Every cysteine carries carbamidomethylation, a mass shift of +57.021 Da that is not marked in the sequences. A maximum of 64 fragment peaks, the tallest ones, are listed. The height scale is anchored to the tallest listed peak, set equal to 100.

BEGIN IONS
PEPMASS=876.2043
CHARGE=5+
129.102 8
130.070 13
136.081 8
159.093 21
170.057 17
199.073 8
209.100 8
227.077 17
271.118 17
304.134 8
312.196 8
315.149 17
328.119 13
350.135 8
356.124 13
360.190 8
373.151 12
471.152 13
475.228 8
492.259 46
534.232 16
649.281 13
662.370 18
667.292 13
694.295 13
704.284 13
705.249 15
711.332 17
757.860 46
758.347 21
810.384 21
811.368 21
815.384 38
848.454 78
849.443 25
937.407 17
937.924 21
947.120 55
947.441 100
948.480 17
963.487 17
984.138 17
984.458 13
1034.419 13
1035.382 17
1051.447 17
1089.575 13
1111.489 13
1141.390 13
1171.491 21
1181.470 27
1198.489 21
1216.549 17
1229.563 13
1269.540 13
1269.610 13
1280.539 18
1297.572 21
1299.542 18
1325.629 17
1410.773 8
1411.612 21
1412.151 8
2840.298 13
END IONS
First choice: WGEDPHSQGGFVLQPPTLWQKDEDDEREHDWAVPYGR - 0.90
Mods: none
Formula: C196H274N54O62
Theoretical neutral mass: 4375.9948 Da
Intensity explained: 39%
Backbone bonds with an ion: 12 of 36
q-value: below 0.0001
From protein: Amine oxidase (IL4I1, A0A8D0TQD1)
Species: Sus scrofa
Observed mass: 4375.985 Da
Assignments:
- y7, 848.454
- y23^3+, 947.120
- y4, 492.259
- y12^2+, 757.860
- y13^2+, 815.384
- b11-17, 1181.470
- imm. W, 159.093
- b12, 1297.572
- b11, 1198.489
- y6, 662.370
- b12-17, 1280.539
- y15^2+, 937.407
- y8, 963.487
- b12^2+, 649.281
- b6-18, 704.284
- y10, 1229.563
- b3, 373.151
- y4-17, 475.228

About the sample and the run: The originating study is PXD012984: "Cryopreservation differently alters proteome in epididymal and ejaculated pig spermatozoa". Sample origin: Sus scrofa domesticus. Experimental condition: material: spermatozoa. Protein digestion was performed with trypsin. Spectra from TripleTOF 5600.